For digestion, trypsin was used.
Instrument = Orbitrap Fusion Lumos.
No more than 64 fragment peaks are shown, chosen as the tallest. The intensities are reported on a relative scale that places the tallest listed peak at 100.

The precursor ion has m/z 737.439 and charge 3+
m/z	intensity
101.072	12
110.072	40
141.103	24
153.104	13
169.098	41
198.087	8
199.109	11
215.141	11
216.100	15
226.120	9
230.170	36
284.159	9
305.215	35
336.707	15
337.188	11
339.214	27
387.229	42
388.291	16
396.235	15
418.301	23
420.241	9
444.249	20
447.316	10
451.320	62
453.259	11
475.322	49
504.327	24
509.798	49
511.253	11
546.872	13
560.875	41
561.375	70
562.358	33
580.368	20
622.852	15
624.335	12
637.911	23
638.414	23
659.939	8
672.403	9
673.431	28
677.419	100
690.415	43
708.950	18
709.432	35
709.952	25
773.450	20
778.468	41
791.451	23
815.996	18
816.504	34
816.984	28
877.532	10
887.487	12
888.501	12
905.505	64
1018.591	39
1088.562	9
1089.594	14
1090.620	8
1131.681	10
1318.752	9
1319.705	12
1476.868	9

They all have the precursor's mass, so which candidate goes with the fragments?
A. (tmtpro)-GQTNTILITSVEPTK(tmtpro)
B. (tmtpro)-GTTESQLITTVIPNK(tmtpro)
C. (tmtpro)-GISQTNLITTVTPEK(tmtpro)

Answer: C

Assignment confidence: 0.99
Peak labels:
* 451.320 = y1
* 580.368 = y2
* 677.419 = y3
* 339.214 = y3^2+
* 778.468 = y4
* 877.532 = y5
* 475.322 = b2
* 562.358 = b3
* 690.415 = b4
* 905.505 = b6
* 1018.591 = b7
* 1131.681 = b8
* 672.403 = b4-H2O
* 773.450 = b5-H2O
* 887.487 = b6-H2O
* 101.072 = imm. Q
* 305.215 = tag ion